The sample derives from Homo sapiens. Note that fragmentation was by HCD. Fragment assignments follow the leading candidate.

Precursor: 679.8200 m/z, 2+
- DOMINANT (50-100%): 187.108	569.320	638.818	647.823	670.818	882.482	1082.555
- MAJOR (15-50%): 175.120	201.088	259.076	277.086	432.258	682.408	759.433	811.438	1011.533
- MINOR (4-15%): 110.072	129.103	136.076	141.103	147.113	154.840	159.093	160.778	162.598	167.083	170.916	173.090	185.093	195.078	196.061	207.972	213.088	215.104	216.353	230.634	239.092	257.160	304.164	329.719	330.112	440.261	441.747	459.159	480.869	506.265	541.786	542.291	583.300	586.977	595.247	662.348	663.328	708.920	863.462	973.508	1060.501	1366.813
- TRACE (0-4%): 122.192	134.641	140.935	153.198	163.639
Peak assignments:
Imm-H	110.072
y1	175.120
int. AE	201.088
b2-CH4SO	213.088
b2-H2O	259.076
b2	277.086
y2	304.164
b3-H2O	330.112
y3	432.258
y7++	441.747
b4-H2O	459.159
y8++	506.265
y9++	541.786
y9++ isotope	542.291
y4	569.320
precursor-CH4SO++	647.823
precursor-H2O++	670.818
y5	682.408
y6	811.438
y7	882.482
y8	1011.533
y9	1082.555
Potential peptides:
1. EM(+15.99)AEAELHKER | 90%
Modifications: oxidation on M2 | Formula: C55H91N17O21S | Order taken from the database: E1-M2